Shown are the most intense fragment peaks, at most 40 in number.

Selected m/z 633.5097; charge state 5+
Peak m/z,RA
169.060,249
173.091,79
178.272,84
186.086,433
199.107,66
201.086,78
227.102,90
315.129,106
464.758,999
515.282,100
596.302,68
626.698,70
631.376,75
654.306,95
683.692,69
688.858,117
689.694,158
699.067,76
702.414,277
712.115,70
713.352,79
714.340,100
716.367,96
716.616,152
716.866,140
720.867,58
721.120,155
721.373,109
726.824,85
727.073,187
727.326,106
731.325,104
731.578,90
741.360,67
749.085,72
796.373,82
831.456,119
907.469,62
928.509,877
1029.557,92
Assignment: none found

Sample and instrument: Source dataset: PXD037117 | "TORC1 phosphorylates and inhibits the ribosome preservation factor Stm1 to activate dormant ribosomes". Species listed for the study: Saccharomyces cerevisiae and Homo sapiens. Conditions of this sample: extract: phosphopeptides (Fe(III)-IMAC enrichment). Recorded on Orbitrap Fusion Lumos.